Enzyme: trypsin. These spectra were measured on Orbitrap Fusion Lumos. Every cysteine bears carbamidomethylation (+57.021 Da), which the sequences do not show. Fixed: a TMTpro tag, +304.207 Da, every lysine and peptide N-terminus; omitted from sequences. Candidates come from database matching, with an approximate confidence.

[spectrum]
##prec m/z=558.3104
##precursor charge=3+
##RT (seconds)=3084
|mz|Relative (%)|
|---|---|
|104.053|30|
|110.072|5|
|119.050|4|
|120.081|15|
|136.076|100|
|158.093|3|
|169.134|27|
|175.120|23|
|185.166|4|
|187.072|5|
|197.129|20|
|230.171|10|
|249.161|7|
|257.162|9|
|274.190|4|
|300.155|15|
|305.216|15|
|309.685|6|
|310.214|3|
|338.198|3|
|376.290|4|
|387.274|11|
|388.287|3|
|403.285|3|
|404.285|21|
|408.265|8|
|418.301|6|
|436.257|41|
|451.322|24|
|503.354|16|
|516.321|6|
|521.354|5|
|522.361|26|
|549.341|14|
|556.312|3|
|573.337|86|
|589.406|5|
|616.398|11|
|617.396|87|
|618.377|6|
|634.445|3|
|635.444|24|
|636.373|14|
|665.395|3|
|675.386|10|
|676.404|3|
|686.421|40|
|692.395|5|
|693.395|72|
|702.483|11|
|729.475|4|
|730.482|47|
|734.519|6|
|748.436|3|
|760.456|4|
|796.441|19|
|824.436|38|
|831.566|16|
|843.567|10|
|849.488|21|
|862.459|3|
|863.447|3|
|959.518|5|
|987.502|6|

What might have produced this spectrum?
1. MISGMYLGEIVR - 0.99

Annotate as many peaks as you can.
- Y immonium, 136.076
- y5, 573.337
- b4, 693.395
- b1, 436.257
- y6, 686.421
- b5, 824.436
- M immonium, 104.053
- y1, 175.120
- y7, 849.488
- a5, 796.441
- int LGE, 300.155
- intact tag, 305.216
- b2, 549.341
- b3, 636.373
- y3, 387.274
- b4-H2O, 675.386
- y2-NH3, 257.162
- a1, 408.265
- y4, 516.321
- b6, 987.502
- int GE, 187.072
- y2, 274.190
- y5-NH3, 556.312
- y1-NH3, 158.093
Looks chimeric with: VVNIIPVIAK (3+, m/z 558.71): y1 451.322, b2 503.354, y2 522.361, b3 617.396, y3 635.444, b4 730.482, y5 831.566, b5 843.567